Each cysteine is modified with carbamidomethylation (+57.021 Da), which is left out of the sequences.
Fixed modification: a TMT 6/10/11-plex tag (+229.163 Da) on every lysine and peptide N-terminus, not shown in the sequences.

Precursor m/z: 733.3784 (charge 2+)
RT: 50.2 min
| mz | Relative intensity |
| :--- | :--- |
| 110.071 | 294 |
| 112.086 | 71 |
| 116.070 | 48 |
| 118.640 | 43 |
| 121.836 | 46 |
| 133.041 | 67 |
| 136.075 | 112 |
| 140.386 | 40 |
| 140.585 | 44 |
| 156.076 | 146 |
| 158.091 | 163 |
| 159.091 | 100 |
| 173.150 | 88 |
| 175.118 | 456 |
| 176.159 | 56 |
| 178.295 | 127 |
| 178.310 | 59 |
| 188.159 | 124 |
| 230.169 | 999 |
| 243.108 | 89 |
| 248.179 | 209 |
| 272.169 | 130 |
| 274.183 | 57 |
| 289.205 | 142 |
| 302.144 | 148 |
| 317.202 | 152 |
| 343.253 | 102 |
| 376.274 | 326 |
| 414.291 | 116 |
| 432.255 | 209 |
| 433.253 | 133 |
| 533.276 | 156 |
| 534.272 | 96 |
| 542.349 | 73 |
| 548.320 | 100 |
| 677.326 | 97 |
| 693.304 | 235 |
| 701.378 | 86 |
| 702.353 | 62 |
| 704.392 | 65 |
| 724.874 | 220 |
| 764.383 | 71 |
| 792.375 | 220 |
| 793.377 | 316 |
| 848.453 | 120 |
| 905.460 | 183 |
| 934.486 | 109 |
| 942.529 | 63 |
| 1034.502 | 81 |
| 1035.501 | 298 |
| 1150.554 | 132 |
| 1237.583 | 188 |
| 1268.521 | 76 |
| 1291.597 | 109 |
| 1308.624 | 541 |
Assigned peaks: 175.12 y1; 432.26 y4; 317.20 b1; 533.28 b3; 693.30 b4; 792.38 b5; 905.46 b6; 1034.50 b7; 158.09 y1-NH3; 302.14 y3-NH3; 289.21 a1; 764.38 a5; 112.09 Imm-R-NH3; 133.04 Imm-C(cam); 230.17 whole tag
Likeliest peptide: SSECVLELGSR, 99%
PTMs: only the fixed ones
Molecular formula: C57[13C]4H105N16[15N]O22S
Theoretical neutral mass: 1464.7445 Da
Precursor mass error: -1.6 ppm
Bonds covered: 7 of 10
Taxon: Mus musculus
Measured neutral mass: 1464.742 Da

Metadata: Organisms in this study: Homo sapiens and Mus musculus. Sample conditions: method: TMT isobaric labelling, high pH reversed-phase fractionation, nanoLC-MS/MS DDA; fraction: fraction 7. Digestion of the proteins employed trypsin. The fragmentation method was HCD.